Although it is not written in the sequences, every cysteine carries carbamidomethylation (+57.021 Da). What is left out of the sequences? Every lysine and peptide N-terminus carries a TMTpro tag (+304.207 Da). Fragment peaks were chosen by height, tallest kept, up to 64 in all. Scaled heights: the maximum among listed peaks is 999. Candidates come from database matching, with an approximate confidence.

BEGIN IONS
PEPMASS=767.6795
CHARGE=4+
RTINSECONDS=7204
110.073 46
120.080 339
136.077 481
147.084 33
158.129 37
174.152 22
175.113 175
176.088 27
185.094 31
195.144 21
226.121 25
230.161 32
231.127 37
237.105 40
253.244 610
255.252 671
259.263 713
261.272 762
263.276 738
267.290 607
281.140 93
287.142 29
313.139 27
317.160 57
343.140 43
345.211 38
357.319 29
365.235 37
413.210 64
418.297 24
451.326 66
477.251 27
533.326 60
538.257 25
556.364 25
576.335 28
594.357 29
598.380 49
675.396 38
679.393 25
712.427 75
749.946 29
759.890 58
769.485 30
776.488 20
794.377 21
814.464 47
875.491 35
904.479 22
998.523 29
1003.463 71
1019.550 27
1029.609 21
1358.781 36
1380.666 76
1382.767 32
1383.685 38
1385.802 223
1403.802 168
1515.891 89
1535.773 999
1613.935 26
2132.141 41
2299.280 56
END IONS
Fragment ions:
598.380 y2
712.427 y3
875.491 y4
1403.802 b8
1613.935 b10
1385.802 b8-H2O
749.946 b9-H2O^2+
120.080 imm(F)
136.077 imm(Y)
Leading candidate: KQPGPEGTIPYVTTDYNFK - 0.90
Modified residues: only the fixed ones; Error: +1.3 ppm; Neutral mass: 3066.689 Da

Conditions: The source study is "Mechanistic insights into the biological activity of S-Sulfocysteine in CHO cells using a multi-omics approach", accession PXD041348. The biological material was derived from Cricetulus griseus. Recorded for this sample: run type: fraction series; strain: CHO-K1 GS; material: cells; extract: tryptic peptides, high pH reversed-phase fraction; fraction: fraction 3. Proteolysis was carried out with trypsin. Source instrument: timsTOF Pro.